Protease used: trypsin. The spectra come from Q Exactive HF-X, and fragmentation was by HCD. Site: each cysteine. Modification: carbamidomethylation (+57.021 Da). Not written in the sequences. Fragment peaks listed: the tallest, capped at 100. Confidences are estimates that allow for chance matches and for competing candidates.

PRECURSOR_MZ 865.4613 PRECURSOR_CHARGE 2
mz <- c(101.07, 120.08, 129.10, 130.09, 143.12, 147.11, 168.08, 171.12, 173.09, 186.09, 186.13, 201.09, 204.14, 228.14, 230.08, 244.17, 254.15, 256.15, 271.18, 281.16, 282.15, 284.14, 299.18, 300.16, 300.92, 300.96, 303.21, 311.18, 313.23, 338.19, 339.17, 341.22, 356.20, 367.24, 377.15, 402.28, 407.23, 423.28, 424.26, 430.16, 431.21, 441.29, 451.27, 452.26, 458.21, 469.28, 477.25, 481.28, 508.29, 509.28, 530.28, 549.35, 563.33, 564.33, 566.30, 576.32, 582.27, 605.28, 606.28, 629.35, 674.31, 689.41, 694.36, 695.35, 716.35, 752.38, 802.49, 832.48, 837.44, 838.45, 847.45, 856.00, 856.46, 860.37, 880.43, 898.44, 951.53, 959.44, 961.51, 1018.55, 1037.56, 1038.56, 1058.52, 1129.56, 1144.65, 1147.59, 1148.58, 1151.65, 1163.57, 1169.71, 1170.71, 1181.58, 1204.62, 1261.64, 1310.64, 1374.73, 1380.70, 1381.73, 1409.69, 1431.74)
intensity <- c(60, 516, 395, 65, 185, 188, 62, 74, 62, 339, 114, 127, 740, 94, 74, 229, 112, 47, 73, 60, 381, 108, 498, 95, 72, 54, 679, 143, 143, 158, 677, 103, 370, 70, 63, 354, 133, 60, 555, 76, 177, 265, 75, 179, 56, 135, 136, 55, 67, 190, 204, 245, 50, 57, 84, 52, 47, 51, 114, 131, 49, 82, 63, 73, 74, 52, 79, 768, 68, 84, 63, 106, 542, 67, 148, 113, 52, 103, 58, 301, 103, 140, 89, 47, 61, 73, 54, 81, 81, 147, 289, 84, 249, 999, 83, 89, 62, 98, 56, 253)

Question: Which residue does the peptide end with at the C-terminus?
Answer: That is lysine (K).

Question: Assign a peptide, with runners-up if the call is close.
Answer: QGLGIGGEGEPWFVVGK
How sure: secure
Lower-ranked matches: none found

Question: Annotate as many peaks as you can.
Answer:
147.11,y1
204.14,y2
303.21,y3
402.28,y4
549.35,y5
832.48,y7
1018.55,y9
1147.59,y10
1204.62,y11
1261.64,y12
1374.73,y13
1431.74,y14
186.09,b2
299.18,b3
356.20,b4
469.28,b5
898.44,b10
1181.58,b12
129.10,y1-H2O
130.09,y1-NH3
186.13,y2-H2O
168.08,b2-H2O
281.16,b3-H2O
282.15,b3-NH3
338.19,b4-H2O
339.17,b4-NH3
451.27,b5-H2O
452.26,b5-NH3
508.29,b6-H2O
509.28,b6-NH3
566.30,b7-NH3
694.36,b8-H2O
695.35,b8-NH3
880.43,b10-H2O
1163.57,b12-H2O
1310.64,b13-H2O
1409.69,b14-H2O
101.07,a1
271.18,a3
441.29,a5
856.46,prec-H2O++
143.12,internal GL-CO
171.12,internal GL
228.14,internal GLG
256.15,internal PW-CO
284.14,internal PW
341.22,internal GLGI
431.21,internal PWF
530.28,internal PWFV
629.35,internal PWFVV
120.08,imm(F)
Probably mixed in: LSASDIDQVILVGGSTR (2+, m/z 865.98): y5 477.25, y6 576.32, y8 802.49, y11 1144.65